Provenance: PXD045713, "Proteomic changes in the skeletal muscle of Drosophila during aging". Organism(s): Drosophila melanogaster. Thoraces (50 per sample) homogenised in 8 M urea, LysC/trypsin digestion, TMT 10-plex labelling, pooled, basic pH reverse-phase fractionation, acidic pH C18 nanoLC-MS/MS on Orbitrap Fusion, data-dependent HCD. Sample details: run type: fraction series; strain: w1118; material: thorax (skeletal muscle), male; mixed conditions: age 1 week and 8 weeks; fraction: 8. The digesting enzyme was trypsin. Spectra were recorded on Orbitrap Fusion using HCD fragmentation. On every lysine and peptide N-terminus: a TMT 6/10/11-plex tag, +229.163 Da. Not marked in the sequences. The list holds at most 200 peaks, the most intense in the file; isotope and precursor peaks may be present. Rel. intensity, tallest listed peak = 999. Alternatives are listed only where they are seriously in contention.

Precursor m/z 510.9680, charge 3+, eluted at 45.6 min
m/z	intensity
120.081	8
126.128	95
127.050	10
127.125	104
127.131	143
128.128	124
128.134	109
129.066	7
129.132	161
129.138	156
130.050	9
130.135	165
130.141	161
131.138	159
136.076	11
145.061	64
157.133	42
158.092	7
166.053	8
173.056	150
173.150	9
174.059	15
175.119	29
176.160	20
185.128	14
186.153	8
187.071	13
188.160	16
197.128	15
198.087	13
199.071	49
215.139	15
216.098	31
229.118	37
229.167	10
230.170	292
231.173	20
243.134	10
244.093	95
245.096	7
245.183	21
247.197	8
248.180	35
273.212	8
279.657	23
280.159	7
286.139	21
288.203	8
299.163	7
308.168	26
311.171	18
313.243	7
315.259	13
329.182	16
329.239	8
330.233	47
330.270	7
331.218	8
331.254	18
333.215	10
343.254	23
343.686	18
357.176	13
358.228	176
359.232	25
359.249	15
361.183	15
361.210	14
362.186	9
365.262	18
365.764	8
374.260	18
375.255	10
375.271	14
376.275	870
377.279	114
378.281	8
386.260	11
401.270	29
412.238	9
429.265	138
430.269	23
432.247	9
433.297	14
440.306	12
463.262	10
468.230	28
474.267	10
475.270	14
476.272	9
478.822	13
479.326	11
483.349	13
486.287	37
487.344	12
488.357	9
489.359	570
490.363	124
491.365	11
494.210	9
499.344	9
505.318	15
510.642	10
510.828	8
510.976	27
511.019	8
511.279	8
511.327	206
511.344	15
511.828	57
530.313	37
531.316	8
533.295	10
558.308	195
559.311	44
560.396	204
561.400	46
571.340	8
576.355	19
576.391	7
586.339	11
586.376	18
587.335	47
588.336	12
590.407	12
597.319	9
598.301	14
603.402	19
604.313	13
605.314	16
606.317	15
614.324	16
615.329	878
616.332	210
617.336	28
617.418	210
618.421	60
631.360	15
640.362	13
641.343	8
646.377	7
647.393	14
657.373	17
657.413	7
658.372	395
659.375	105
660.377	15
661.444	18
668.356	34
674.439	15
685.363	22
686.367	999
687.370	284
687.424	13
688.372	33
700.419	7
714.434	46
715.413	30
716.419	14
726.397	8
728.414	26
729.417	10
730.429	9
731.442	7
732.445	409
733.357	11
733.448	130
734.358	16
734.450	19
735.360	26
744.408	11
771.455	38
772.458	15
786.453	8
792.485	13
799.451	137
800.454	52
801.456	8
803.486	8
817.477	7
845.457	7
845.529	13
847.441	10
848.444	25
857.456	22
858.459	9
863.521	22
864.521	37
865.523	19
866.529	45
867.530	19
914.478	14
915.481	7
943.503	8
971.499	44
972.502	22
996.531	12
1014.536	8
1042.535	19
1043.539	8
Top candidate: QAEGAIDGALK
Estimated probability: 0.99
Molecular formula: C61[13C]8H117N15[15N]2O21
Calculated monoisotopic mass: 1529.8819 Da
Precursor error: +0.2 ppm
Share of listed intensity explained: 83%
Bonds covered: 10 of 10
Stretches of unproven order: none
Ion assignments: 686.367: b5, 615.329: b4, 376.275: y1, 489.359: y2, 732.445: y5, 658.372: a5, 230.170: tag ion, 687.370: b5 M+1, 617.418: y4, 616.332: b4 M+1, 560.396: y3, 558.308: b3, 358.228: b1, 130.135: tag reporter, 129.132: tag reporter, 130.141: tag reporter, 131.138: tag reporter, 129.138: tag reporter, 173.056: internal-DG, 127.131: tag reporter, 429.265: b2, 799.451: b6, 733.448: y5 M+1, 490.363: y2 M+1, 128.128: tag reporter, 377.279: y1 M+1, 128.134: tag reporter, 659.375: a5 M+1, 127.125: tag reporter, 126.128: tag reporter, 244.093: internal-DGA, 145.061: internal-DG-CO, 618.421: y4 M+1, 800.454: b6 M+1, 330.233: a1, 587.335: y10 2+, 561.400: y3 M+1, 714.434: y5-H2O, 971.499: b8, 559.311: b3 M+1, 157.133: internal-AI-CO, 771.455: a6, 229.118: internal-ID, 530.313: a3, 668.356: b5-H2O, 688.372: b5 M+2, 715.413: y5-NH3, 401.270: a2, 617.336: b4 M+2, 359.232: b1 M+1, 430.269: b2 M+1, 972.502: b8 M+1, 245.183: y2 2+, 286.139: internal-IDG, 231.173: tag ion M+1, 734.450: y5 M+2, 1042.535: b9, 660.377: a5 M+2, 359.249: y1-NH3, 772.458: a6 M+1, 174.059: internal-DG M+1, 914.478: b7, 598.301: b4-NH3, 716.419: y5-NH3 M+1, 185.128: internal-AI, 187.071: internal-EG, 845.529: y6, 357.176: internal-GAID, 491.365: y2 M+2, 597.319: b4-H2O, 412.238: b2-NH3, 943.503: a8, 1043.539: b9 M+1, 531.316: a3 M+1, 801.456: b6 M+2, 378.281: y1 M+2, 1014.536: a9, 915.481: b7 M+1, 245.096: internal-DGA M+1, 129.066: internal-GA